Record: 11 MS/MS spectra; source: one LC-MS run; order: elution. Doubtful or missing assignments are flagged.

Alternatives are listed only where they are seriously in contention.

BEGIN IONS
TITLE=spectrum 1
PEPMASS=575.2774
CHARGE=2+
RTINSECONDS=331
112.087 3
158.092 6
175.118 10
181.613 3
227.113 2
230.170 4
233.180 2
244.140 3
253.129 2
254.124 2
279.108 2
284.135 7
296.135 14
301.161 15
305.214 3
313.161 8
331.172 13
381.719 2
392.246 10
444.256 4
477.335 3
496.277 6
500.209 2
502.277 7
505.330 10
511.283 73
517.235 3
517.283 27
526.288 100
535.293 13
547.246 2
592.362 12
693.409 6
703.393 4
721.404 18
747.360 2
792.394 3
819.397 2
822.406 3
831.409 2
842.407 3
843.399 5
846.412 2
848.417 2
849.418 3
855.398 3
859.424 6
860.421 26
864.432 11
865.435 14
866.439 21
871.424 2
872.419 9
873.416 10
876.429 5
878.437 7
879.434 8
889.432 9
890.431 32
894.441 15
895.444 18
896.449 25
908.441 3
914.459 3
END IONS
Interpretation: [TMTpro]-SISESS[Phospho]R
Assignment confidence: 0.90
Other possibilities: [TMTpro]-SISES[Phospho]SR 0.05
Elemental formula: C37[13C]7H78N11[15N]2O20P | Error: +0.3 ppm
What each peak is, taking the likeliest candidate: 112.087 [imm(R-NH3)], 158.092 [y1-NH3], 175.118 [y1], 244.140 [y2-H3PO4], 305.214 [cleaved tag], 331.172 [y3-H3PO4], 392.246 [b1], 477.335 [a2], 505.330 [b2], 526.288 [parent-H3PO4^2], 547.246 [y5-H3PO4], 592.362 [b3], 693.409 [a4], 703.393 [b4-H2O], 721.404 [b4]

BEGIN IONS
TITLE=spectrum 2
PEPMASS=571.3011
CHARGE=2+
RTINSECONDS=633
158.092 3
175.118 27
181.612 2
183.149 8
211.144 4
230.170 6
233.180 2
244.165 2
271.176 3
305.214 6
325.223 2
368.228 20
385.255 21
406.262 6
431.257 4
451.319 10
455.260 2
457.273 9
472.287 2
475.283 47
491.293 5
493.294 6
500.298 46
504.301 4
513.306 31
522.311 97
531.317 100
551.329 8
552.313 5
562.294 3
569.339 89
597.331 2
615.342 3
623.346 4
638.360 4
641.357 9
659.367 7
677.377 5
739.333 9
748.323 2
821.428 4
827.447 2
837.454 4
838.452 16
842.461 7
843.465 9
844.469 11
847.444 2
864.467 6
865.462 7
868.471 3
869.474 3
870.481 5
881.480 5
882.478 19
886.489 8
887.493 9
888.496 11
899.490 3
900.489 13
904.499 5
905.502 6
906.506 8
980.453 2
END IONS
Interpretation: [TMTpro]-TS[Phospho]PSPIR
Assignment confidence: 0.99
Elemental formula: C40[13C]7H82N11[15N]2O17P | Error: +1.0 ppm | Protein: Histone acetyltransferase KAT6B (KAT6B, Q8WYB5) | Organism: Homo sapiens
What each peak is: 158.092 [y1-NH3], 175.118 [y1], 183.149 [internal PI-CO], 211.144 [internal PI], 271.176 [y2-NH3], 305.214 [cleaved tag], 368.228 [y3-NH3], 385.255 [y3], 406.262 [b1], 455.260 [y4-NH3], 472.287 [y4], 475.283 [b2-H3PO4], 522.311 [parent-H3PO4^2], 551.329 [y5-H2O], 552.313 [y5-NH3], 562.294 [parent-H2O^2], 569.339 [y5], 638.360 [y6-H3PO4], 659.367 [b4-H3PO4], 739.333 [b4-H2O]

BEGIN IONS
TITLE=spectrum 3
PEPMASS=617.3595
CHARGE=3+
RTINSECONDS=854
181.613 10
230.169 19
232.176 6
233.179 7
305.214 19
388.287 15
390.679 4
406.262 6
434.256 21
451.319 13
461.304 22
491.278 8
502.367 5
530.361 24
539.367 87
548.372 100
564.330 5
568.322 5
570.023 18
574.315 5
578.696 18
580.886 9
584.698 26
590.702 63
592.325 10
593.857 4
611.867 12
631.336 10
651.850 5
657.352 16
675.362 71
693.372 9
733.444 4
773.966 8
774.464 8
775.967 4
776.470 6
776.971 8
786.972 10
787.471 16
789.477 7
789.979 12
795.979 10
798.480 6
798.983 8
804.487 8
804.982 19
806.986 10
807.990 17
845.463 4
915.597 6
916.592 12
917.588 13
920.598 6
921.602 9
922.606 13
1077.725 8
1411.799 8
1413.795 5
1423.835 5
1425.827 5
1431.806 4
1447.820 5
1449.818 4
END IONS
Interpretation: [TMTpro]-EGTT[Phospho]PK[TMTpro]PK[TMTpro]
Assignment confidence: 0.99
Elemental formula: C61[13C]21H140N13[15N]6O25P | Error: +1.9 ppm | Protein: Large ribosomal subunit protein eL37 (RPL37, P61927) | Organism: Homo sapiens
What each peak is: 305.214 [cleaved tag], 406.262 [a1], 434.256 [b1], 451.319 [y1], 491.278 [b2], 530.361 [y2-H2O], 539.367 [y4^2], 548.372 [y2], 564.330 [a3], 574.315 [b3-H2O], 580.886 [y5-H3PO4^2], 584.698 [parent-H3PO4^3], 592.325 [b3], 651.850 [b6^2], 675.362 [b4-H3PO4], 1077.725 [y4]

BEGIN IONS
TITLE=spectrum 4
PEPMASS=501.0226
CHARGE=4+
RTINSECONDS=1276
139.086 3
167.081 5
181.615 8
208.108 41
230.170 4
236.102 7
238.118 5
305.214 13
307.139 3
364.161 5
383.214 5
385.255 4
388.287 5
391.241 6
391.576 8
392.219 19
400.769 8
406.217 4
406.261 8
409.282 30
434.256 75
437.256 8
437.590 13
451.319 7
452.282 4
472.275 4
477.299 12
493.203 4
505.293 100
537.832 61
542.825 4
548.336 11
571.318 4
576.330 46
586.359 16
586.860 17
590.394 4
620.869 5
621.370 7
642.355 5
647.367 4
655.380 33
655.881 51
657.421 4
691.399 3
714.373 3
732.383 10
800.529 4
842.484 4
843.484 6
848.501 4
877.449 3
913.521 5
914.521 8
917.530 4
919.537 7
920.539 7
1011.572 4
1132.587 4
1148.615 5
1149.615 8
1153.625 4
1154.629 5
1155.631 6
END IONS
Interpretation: [TMTpro]-EAASS[Phospho]PAGEPLRK[TMTpro]
Assignment confidence: 0.95
Elemental formula: C71[13C]14H144N19[15N]4O29P | Error: +1.2 ppm | Protein: NAD-dependent protein deacetylase sirtuin-1 (SIRT1, Q96EB6) | Organism: Homo sapiens
What each peak is: 305.214 [cleaved tag], 391.241 [y8^3], 391.576 [y8^3 iso1], 400.769 [y4-NH3^2], 406.261 [a1], 409.282 [y4^2], 434.256 [b1], 451.319 [y1], 477.299 [a2], 505.293 [b2], 537.832 [y7^2], 548.336 [a3], 576.330 [b3], 586.359 [y8^2], 586.860 [y8^2 iso1], 590.394 [y2-NH3], 620.869 [y9-H3PO4^2], 621.370 [y9-H3PO4^2 iso1], 732.383 [b5-H3PO4], 800.529 [y4-NH3]

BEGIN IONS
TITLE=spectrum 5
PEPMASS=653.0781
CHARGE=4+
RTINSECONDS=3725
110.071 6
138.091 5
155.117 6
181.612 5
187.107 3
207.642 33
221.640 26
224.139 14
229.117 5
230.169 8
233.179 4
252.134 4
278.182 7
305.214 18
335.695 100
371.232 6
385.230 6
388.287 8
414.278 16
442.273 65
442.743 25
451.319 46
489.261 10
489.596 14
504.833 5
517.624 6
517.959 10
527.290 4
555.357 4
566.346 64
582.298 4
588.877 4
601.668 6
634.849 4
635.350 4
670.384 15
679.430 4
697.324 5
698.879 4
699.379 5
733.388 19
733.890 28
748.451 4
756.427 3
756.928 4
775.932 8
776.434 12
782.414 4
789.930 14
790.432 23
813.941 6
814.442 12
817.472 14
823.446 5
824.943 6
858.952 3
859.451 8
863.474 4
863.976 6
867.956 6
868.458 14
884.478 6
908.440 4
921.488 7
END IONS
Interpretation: [TMTpro]-HLDVDLDRQS[Phospho]LSS[Phospho]IDK[TMTpro]
Assignment confidence: 0.80
Other possibilities: [TMTpro]-HLDVDLDRQS[Phospho]LS[Phospho]SIDK[TMTpro] 0.20
Protein: Brefeldin A-inhibited guanine nucleotide-exchange protein 2 (ARFGEF2, Q9Y6D5) | Organism: Homo sapiens
What each peak is, taking the likeliest candidate: 110.071 [imm(H)], 221.640 [b1^2], 229.117 [internal LD], 278.182 [b2^2], 305.214 [cleaved tag], 335.695 [b3^2], 385.230 [b4^2], 414.278 [a1], 442.273 [b1], 442.743 [b5^2], 451.319 [y1], 555.357 [b2], 566.346 [y2], 634.849 [b8^2], 635.350 [b8^2 iso1], 670.384 [b3], 679.430 [y3], 698.879 [b9^2], 699.379 [b9^2 iso1], 733.388 [b10-H3PO4^2], 733.890 [b10-H3PO4^2 iso1], 748.451 [y4-H3PO4], 789.930 [b11-H3PO4^2], 790.432 [b11-H3PO4^2 iso1], 884.478 [b5]

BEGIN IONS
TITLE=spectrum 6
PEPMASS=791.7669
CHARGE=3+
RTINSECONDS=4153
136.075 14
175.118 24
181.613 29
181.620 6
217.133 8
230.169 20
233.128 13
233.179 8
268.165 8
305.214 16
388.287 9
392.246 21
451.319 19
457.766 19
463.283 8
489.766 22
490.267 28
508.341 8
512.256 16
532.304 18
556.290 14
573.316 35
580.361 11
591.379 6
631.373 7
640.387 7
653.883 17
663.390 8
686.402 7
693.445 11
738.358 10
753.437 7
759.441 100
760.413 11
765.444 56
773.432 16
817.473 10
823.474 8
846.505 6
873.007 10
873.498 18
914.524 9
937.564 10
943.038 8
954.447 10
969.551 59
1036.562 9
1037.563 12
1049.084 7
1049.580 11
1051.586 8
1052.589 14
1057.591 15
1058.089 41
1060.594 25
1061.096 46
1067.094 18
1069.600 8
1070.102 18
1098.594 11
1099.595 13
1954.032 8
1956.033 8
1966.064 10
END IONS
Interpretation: [TMTpro]-SAS[Phospho]VNK[TMTpro]EPVSLPGIMR
Assignment confidence: 0.99
Elemental formula: C88[13C]14H176N23[15N]4O32PS | Error: +0.2 ppm | Protein: LIM domain only protein 7 (LMO7, Q8WWI1) | Organism: Homo sapiens
What each peak is: 175.118 [y1], 268.165 [internal LPG], 305.214 [cleaved tag], 392.246 [b1], 463.283 [b2], 532.304 [b3-H3PO4], 556.290 [y5-NH3], 573.316 [y5], 631.373 [b4-H3PO4], 653.883 [b7-H3PO4^2], 686.402 [y6], 773.432 [y7], 969.551 [y9], 1098.594 [y10], 1099.595 [y10 iso1]

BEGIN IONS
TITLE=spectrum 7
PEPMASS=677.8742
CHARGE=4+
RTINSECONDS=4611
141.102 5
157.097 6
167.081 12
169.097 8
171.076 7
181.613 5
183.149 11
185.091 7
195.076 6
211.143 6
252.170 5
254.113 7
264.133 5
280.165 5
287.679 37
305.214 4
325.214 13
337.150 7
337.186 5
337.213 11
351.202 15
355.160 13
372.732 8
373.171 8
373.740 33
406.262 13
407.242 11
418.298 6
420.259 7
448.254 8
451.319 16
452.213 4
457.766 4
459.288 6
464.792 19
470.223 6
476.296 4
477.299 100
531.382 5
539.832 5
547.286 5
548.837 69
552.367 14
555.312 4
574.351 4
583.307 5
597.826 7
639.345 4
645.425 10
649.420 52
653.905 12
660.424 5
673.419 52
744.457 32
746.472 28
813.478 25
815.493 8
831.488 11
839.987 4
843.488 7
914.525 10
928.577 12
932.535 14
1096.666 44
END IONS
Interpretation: [TMTpro]-TAPVASTPSSTPIPALS[Phospho]PPTK[TMTpro]
Assignment confidence: 0.99
Elemental formula: C106[13C]14H201N24[15N]4O39P | Error: -0.6 ppm | Protein: Pogo transposable element with ZNF domain (POGZ, Q7Z3K3) | Organism: Homo sapiens
What each peak is: 141.102 [internal AP-CO], 157.097 [internal PS-CO], 167.081 [internal PS-H2O], 169.097 [internal AP], 183.149 [internal PI-CO], 185.091 [internal PS], 211.143 [internal PI], 305.214 [cleaved tag], 325.214 [y3^2], 373.171 [internal STPS], 373.740 [y4^2], 406.262 [b1], 451.319 [y1], 459.288 [b2-H2O], 464.792 [y6-H3PO4^2], 470.223 [internal PSSTP], 477.299 [b2], 548.837 [y8-H3PO4^2], 552.367 [y2], 574.351 [b3], 583.307 [internal PSSTPI], 597.826 [y8^2], 645.425 [a4], 649.420 [y3], 653.905 [y10-H3PO4^2], 673.419 [b4], 744.457 [b5], 746.472 [y4], 813.478 [b6-H2O], 815.493 [y5-H3PO4], 831.488 [b6], 839.987 [y14-H3PO4^2], 914.525 [b7-H2O], 928.577 [y6-H3PO4], 932.535 [b7], 1096.666 [y8-H3PO4]

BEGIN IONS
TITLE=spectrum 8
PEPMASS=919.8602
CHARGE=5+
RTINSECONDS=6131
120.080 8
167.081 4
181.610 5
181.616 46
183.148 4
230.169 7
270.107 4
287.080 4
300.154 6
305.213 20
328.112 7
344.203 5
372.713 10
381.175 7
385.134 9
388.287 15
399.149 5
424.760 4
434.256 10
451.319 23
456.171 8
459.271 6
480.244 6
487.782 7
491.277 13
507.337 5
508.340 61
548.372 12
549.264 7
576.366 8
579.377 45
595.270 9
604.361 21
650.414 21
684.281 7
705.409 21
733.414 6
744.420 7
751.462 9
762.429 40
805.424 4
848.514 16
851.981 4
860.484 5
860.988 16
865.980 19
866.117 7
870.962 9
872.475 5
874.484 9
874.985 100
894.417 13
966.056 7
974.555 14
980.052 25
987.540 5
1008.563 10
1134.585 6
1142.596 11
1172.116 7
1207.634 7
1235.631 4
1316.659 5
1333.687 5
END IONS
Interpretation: [TMTpro]-EGITGPPADSSK[TMTpro]PIGPDDAIDALSSDFTC[Carbamidomethyl]GS[Phospho]PTAAGK[TMTpro]
Assignment confidence: 0.99
Elemental formula: C176[13C]21H316N43[15N]6O71PS | Error: +0.8 ppm | Protein: Calpastatin (CAST, P20810) | Organism: Homo sapiens
What each peak is: 120.080 [imm(F)], 270.107 [internal GPD], 300.154 [internal DAI], 305.213 [cleaved tag], 328.112 [internal PDD], 381.175 [internal PPAD], 385.134 [internal GPDD], 399.149 [internal PDDA], 424.760 [y6^2], 434.256 [b1], 451.319 [y1], 459.271 [y7-H3PO4^2], 480.244 [internal PIGPD], 487.782 [y8-H3PO4^2], 491.277 [b2], 508.340 [y2], 576.366 [a3], 579.377 [y3], 595.270 [internal PIGPDD], 604.361 [b3], 650.414 [y4], 705.409 [b4], 744.420 [b5-H2O], 751.462 [y5], 762.429 [b5], 848.514 [y6], 865.980 [b12-H2O^2], 874.985 [b12^2], 974.555 [y8-H3PO4], 980.052 [b14^2], 1008.563 [b15^2], 1134.585 [y9-H3PO4], 1142.596 [b9], 1172.116 [b18^2], 1207.634 [b19^2], 1235.631 [y10-H3PO4], 1316.659 [b11]

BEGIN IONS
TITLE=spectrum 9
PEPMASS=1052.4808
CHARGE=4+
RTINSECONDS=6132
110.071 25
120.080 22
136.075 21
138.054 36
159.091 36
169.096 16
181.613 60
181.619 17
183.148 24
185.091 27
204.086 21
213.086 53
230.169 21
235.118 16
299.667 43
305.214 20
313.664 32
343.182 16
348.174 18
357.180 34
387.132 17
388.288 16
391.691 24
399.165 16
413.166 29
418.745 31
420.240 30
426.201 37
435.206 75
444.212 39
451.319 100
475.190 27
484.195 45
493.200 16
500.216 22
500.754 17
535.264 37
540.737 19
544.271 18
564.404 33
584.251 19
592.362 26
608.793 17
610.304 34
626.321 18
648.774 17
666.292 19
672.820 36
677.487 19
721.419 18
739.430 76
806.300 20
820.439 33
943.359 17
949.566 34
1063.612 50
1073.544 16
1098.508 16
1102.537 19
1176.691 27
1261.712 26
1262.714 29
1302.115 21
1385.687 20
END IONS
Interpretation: [TMTpro]-DS[Phospho]HSSSLSEQYPDWPAEDMFDHPTPC[Carbamidomethyl]ELIK[TMTpro]
Assignment confidence: 0.70
Other possibilities: [TMTpro]-DSHS[Phospho]SSLSEQYPDWPAEDMFDHPTPC[Carbamidomethyl]ELIK[TMTpro] 0.15
Protein: Cdc42 effector protein 3 (CDC42EP3, Q9UKI2) | Organism: Homo sapiens
What each peak is, taking the likeliest candidate: 110.071 [imm(H)], 120.080 [imm(F)], 136.075 [imm(Y)], 159.091 [imm(W)], 305.214 [cleaved tag], 313.664 [b3-H3PO4^2], 357.180 [b4-H3PO4^2], 387.132 [internal PC[Carbamidomethyl]E], 399.165 [internal PDW], 413.166 [internal PAED], 420.240 [b1], 444.212 [b6-H3PO4^2], 451.319 [y1], 484.195 [b6-H2O^2], 493.200 [b6^2], 500.216 [internal PC[Carbamidomethyl]EL], 500.754 [b7-H3PO4^2], 540.737 [b7-H2O^2], 544.271 [b8-H3PO4^2], 564.404 [y2], 584.251 [b8-H2O^2], 608.793 [b9-H3PO4^2], 626.321 [b3-H3PO4], 648.774 [b9-H2O^2], 672.820 [b10-H3PO4^2], 677.487 [y3], 1063.612 [y6], 1102.537 [y16^2], 1261.712 [y8], 1262.714 [y8 iso1]

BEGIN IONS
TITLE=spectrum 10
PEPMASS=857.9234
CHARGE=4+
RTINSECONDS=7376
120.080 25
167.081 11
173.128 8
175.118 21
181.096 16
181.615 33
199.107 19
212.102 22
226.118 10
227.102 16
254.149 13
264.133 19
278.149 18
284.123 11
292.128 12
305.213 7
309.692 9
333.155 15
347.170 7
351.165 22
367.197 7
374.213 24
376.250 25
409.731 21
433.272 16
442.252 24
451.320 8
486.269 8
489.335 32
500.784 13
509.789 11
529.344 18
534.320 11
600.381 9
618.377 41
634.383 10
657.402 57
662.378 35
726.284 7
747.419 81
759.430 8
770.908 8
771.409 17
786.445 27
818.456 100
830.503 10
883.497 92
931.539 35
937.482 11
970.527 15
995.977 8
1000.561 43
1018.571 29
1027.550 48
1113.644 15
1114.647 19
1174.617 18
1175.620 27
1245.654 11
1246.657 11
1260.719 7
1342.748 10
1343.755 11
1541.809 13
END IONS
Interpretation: [TMTpro]-ALEEALSIQT[Phospho]PPSS[Phospho]PPTAFGSPEGAGALLR
Assignment confidence: 0.65
Other possibilities: [TMTpro]-ALEEALSIQT[Phospho]PPS[Phospho]SPPTAFGSPEGAGALLR 0.15; [TMTpro]-ALEEALSIQTPPS[Phospho]S[Phospho]PPTAFGSPEGAGALLR 0.15
Protein: TNFAIP3-interacting protein 1 (TNIP1, Q15025) | Organism: Homo sapiens
What each peak is, taking the likeliest candidate: 120.080 [imm(F)], 175.118 [y1], 181.096 [internal PT-H2O], 199.107 [internal PT], 227.102 [internal PE], 284.123 [internal PEG], 292.128 [internal FGS], 305.213 [cleaved tag], 367.197 [internal PPTA], 376.250 [b1], 442.252 [y9^2], 489.335 [b2], 529.344 [y5], 600.381 [y6], 618.377 [b3], 657.402 [y7], 747.419 [b4], 770.908 [y16^2], 786.445 [y8], 818.456 [b5], 883.497 [y9], 931.539 [b6], 970.527 [y10], 1000.561 [b7-H2O], 1018.571 [b7], 1027.550 [y11], 1113.644 [b8-H2O], 1114.647 [b8-H2O iso1], 1174.617 [y12], 1245.654 [y13], 1246.657 [y13 iso1], 1342.748 [b10-H3PO4], 1343.755 [b10-H3PO4 iso1]

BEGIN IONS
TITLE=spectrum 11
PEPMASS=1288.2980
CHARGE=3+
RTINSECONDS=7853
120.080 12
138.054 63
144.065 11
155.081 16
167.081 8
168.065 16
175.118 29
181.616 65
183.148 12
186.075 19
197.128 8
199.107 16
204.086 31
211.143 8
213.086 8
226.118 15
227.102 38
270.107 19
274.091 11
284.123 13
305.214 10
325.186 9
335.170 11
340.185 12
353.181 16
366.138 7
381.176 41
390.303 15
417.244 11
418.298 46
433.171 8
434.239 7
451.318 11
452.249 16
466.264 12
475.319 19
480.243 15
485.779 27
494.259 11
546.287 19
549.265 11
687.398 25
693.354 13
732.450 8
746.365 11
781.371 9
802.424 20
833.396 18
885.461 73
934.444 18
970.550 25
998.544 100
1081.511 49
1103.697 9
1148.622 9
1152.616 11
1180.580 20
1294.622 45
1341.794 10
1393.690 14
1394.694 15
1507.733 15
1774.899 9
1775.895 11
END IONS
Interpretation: [TMTpro]-LGPDDT[Phospho]LPGPELSAEPDGPLNVNVFTSAEELER
Assignment confidence: 0.98
Elemental formula: C159[13C]7H262N39[15N]2O62P | Error: +5.2 ppm | Protein: Protein eva-1 homolog B (EVA1B, Q9NVM1) | Organism: Homo sapiens
What each peak is: 120.080 [imm(F)], 155.081 [internal GP], 175.118 [y1], 183.148 [internal LP-CO], 199.107 [internal PE-CO], 211.143 [internal LP], 213.086 [internal PD], 227.102 [internal PE], 270.107 [internal GPD], 284.123 [internal GPE], 305.214 [cleaved tag], 325.186 [internal PLN], 340.185 [internal PEL], 381.176 [internal PGPE], 390.303 [a1], 417.244 [y3], 418.298 [b1], 475.319 [b2], 480.243 [internal PDGPL], 494.259 [internal PGPEL], 546.287 [y4], 687.398 [b4], 746.365 [y6], 802.424 [b5], 833.396 [y7], 885.461 [b6-H3PO4], 934.444 [y8], 998.544 [b7-H3PO4], 1081.511 [y9], 1152.616 [b9-H3PO4], 1180.580 [y10], 1294.622 [y11], 1393.690 [y12], 1394.694 [y12 iso1], 1507.733 [y13], 1774.899 [y16], 1775.895 [y16 iso1]

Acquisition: Taxonomy: Homo sapiens. Protease: trypsin. Instrument: Orbitrap Eclipse (fragmentation by HCD).